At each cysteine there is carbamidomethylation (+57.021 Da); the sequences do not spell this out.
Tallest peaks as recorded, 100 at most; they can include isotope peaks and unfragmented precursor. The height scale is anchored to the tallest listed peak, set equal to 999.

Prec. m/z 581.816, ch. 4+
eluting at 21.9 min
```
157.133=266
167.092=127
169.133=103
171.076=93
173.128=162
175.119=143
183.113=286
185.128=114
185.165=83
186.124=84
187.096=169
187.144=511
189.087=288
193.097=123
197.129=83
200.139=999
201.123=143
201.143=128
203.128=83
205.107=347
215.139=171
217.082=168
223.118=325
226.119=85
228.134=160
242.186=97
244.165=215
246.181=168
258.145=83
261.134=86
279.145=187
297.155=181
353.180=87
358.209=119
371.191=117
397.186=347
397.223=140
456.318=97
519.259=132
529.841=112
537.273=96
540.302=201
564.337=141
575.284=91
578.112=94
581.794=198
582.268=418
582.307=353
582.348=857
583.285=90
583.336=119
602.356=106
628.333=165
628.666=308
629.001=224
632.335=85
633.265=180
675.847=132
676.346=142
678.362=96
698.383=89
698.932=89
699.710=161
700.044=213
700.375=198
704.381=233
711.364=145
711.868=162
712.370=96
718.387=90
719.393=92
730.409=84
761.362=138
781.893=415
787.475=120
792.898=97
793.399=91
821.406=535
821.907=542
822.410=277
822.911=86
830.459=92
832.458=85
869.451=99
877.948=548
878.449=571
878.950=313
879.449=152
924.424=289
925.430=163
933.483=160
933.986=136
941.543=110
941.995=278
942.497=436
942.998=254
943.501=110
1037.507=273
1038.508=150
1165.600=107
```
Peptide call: NITIKLGYANAKIYKCDNPK [confident]
Mods: only the fixed ones | Calculated monoisotopic mass: 2323.2358 Da | Intensity explained: 49% | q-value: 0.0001 | Species: Drosophila melanogaster
Assignments: [(200.139, "a2"), (201.143, "a2 isotope"), (228.134, "b2"), (244.165, "y2"), (358.209, "y3"), (456.318, "int ITIK"), (519.259, "y8++"), (628.333, "y16+++"), (628.666, "y16+++ isotope"), (629.001, "y16+++ 2nd isotope"), (633.265, "y5"), (675.847, "y11++"), (676.346, "y11++ isotope"), (699.710, "y18+++"), (700.044, "y18+++ isotope"), (700.375, "y18+++ 2nd isotope"), (711.364, "y12++"), (711.868, "y12++ isotope"), (712.370, "y12++ 2nd isotope"), (761.362, "y6"), (792.898, "y13++"), (793.399, "y13++ isotope"), (821.406, "y14++"), (821.907, "y14++ isotope"), (822.410, "y14++ 2nd isotope"), (822.911, "y14++ 3rd isotope"), (877.948, "y15++"), (878.449, "y15++ isotope"), (878.950, "y15++ 2nd isotope"), (879.449, "y15++ 3rd isotope"), (924.424, "y7"), (925.430, "y7 isotope"), (933.483, "y16-NH3++"), (933.986, "y16-NH3++ isotope"), (941.995, "y16++"), (942.497, "y16++ isotope"), (942.998, "y16++ 2nd isotope"), (943.501, "y16++ 3rd isotope"), (1037.507, "y8"), (1038.508, "y8 isotope"), (1165.600, "y9")]

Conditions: Organism of origin: Drosophila melanogaster. Recorded for this sample: material: ovary; genotype: transgenic Zucchini-TurboID; treatment: bait: Zucchini-TurboID; extract: streptavidin-enriched biotinylated peptides. Enzyme used for proteolysis: trypsin. Acquired on Orbitrap Eclipse with HCD.